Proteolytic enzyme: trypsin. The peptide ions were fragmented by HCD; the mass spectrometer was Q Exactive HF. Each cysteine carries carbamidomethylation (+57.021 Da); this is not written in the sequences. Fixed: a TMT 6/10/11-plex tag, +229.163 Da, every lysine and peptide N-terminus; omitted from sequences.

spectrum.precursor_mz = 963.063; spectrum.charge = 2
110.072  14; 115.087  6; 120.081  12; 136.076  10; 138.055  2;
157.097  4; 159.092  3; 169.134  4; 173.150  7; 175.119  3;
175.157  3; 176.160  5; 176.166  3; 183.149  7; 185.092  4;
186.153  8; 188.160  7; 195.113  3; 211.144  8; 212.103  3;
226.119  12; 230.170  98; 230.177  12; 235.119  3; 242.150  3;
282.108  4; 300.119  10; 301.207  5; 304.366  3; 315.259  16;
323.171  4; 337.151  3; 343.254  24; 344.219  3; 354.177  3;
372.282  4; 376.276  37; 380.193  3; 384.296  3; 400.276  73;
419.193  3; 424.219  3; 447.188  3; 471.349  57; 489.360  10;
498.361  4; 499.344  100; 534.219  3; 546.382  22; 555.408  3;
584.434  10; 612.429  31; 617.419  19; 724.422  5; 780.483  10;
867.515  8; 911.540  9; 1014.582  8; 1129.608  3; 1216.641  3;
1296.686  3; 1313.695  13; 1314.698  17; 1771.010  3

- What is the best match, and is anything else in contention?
  LGVIPSDFSYAGLK, 0.99

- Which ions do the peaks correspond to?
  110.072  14 n/a; 115.087  6 n/a; 120.081  12 imm. F; 136.076  10 imm. Y; 138.055  2 n/a;
157.097  4 internal GV; 159.092  3 n/a; 169.134  4 n/a; 173.150  7 n/a; 175.119  3 n/a;
175.157  3 n/a; 176.160  5 n/a; 176.166  3 n/a; 183.149  7 internal IP-CO; 185.092  4 internal PS;
186.153  8 n/a; 188.160  7 n/a; 195.113  3 n/a; 211.144  8 internal IP; 212.103  3 n/a;
226.119  12 n/a; 230.170  98 whole tag; 230.177  12 n/a; 235.119  3 n/a; 242.150  3 internal AGL;
282.108  4 internal PSD-H2O; 300.119  10 internal PSD; 301.207  5 n/a; 304.366  3 n/a; 315.259  16 a1;
323.171  4 n/a; 337.151  3 n/a; 343.254  24 b1; 344.219  3 n/a; 354.177  3 n/a;
372.282  4 a2; 376.276  37 y1; 380.193  3 n/a; 384.296  3 n/a; 400.276  73 b2;
419.193  3 n/a; 424.219  3 n/a; 447.188  3 internal PSDF; 471.349  57 a3; 489.360  10 y2;
498.361  4 n/a; 499.344  100 b3; 534.219  3 internal PSDFS; 546.382  22 y3; 555.408  3 n/a;
584.434  10 a4; 612.429  31 b4; 617.419  19 y4; 724.422  5 n/a; 780.483  10 y5;
867.515  8 y6; 911.540  9 b7; 1014.582  8 y7; 1129.608  3 y8; 1216.641  3 y9;
1296.686  3 n/a; 1313.695  13 y10; 1314.698  17 y10 isotope; 1771.010  3 n/a

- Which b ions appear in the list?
  b1, b2, b3, b4 and b7.